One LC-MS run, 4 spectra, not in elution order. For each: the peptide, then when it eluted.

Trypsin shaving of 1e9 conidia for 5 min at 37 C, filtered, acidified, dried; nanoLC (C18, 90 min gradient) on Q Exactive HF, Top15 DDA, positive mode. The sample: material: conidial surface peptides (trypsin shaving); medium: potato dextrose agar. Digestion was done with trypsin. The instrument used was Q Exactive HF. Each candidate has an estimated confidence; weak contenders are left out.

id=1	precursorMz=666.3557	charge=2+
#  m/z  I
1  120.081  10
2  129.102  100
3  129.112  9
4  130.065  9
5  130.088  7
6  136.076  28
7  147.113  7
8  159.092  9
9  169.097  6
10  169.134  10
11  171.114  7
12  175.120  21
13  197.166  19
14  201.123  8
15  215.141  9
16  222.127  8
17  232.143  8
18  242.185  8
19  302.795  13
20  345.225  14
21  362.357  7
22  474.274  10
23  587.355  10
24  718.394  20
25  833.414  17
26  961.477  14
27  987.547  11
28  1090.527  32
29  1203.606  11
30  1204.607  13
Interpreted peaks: 175.120 -> y1; 232.143 -> y2; 345.225 -> y3; 474.274 -> y4; 587.355 -> y5; 718.394 -> y6; 833.414 -> y7; 961.477 -> y8; 1090.527 -> y9; 1203.606 -> y10; 242.185 -> b2; 1204.607 -> y10 13C
Leading candidate: KIEQDMIELGR (very high, 99%)
Recorded at 50.1 min

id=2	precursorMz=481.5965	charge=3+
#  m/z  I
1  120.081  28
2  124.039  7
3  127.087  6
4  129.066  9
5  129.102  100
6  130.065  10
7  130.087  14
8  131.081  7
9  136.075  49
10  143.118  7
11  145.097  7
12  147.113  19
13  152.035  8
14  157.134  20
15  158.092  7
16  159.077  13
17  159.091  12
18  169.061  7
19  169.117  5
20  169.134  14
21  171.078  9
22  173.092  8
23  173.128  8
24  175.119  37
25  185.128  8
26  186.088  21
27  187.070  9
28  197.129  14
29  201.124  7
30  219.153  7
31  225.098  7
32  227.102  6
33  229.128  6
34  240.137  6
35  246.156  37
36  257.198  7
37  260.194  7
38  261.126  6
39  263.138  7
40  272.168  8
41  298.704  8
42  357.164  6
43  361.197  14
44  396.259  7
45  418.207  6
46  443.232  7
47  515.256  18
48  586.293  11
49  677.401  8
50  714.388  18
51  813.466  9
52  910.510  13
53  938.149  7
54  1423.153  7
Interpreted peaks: 175.119 -> y1; 246.156 -> y2; 418.207 -> y4; 515.256 -> y5; 586.293 -> y6; 714.388 -> y7; 910.510 -> y9; 186.088 -> b2; 169.061 -> b2-NH3; 158.092 -> a2; 229.128 -> a3; 396.259 -> internal PVKA; 136.075 -> Y immonium
Leading candidate: GQAIYPVKAPGDAR (very high, 99%)
Recorded at 37.5 min

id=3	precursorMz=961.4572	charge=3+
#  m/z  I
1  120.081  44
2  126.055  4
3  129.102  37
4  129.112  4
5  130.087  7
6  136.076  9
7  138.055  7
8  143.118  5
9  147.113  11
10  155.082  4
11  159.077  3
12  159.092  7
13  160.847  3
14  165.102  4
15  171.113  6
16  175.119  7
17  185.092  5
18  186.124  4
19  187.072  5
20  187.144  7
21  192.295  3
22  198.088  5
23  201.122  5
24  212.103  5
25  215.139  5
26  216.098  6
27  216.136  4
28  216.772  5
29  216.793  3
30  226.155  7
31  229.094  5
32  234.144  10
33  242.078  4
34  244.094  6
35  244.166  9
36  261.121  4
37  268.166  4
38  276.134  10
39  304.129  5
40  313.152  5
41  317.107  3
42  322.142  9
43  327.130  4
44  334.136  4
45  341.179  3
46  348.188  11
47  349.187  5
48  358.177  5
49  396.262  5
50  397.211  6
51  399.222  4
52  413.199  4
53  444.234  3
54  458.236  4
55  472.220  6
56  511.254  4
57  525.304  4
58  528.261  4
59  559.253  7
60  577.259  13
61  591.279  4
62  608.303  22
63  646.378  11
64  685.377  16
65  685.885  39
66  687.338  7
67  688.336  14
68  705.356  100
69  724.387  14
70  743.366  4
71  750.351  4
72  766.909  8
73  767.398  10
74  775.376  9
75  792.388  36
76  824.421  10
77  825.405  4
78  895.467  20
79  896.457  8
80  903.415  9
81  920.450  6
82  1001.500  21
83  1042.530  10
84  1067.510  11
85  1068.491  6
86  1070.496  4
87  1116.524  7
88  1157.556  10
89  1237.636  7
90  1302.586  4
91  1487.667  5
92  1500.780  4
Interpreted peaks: 147.113 -> y1; 234.144 -> y2; 348.188 -> y3; 511.254 -> y4; 608.303 -> y5; 705.356 -> y6; 792.388 -> y7; 920.450 -> y8; 1067.510 -> y9; 1237.636 -> y11; 226.155 -> b2; 396.262 -> b4; 525.304 -> b5; 824.421 -> b9; 895.467 -> b10; 1042.530 -> b11; 1157.556 -> b12; 1487.667 -> b16; 129.102 -> y1-H2O; 130.087 -> y1-NH3; 216.136 -> y2-H2O; 591.279 -> y5-NH3; 687.338 -> y6-H2O; 688.336 -> y6-NH3; 903.415 -> y8-NH3; 143.118 -> internal GI-CO; 155.082 -> internal PG; 159.077 -> internal GT; 171.113 -> internal GI; 185.092 -> internal SP; 187.072 -> internal EG; 198.088 -> internal QS-H2O; 216.098 -> internal QS; 229.094 -> internal GGN; 244.094 -> internal EGG; 261.121 -> internal PY; 268.166 -> internal PGI; 276.134 -> internal FQ; 313.152 -> internal QSP; 317.107 -> internal DSGG; 358.177 -> internal PPY; 397.211 -> internal PGIE; 472.220 -> internal PPYN; 559.253 -> internal PPYNS; 120.081 -> F immonium; 136.076 -> Y immonium
Leading candidate: KPGIEGGNAAFDSGGEGTGLFQSPPYNSK (very high, 99%)
Recorded at 52.0 min

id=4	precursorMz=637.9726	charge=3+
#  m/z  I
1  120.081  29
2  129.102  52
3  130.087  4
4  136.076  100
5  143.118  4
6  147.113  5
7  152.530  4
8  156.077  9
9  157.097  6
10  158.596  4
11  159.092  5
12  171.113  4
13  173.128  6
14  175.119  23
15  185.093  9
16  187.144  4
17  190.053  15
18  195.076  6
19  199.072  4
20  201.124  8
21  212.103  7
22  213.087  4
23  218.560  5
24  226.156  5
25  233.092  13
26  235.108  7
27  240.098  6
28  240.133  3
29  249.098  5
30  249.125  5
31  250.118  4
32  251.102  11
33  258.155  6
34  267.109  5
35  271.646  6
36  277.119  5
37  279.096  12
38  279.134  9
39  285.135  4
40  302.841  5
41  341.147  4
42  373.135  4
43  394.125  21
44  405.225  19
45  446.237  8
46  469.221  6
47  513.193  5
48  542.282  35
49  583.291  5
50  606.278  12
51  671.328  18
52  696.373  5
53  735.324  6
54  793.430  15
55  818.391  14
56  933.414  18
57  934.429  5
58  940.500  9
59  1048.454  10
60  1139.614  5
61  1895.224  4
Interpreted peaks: 175.119 -> y1; 446.237 -> y4; 583.291 -> y5; 696.373 -> y6; 793.430 -> y7; 940.500 -> y8; 1139.614 -> y10; 190.053 -> b1; 240.098 -> b2-CH4SO; 120.081 -> F immonium
Leading candidate: (ac)-M(ox)NPDQEAKFPLHEAAR (very high, 99%)
Recorded at 42.3 min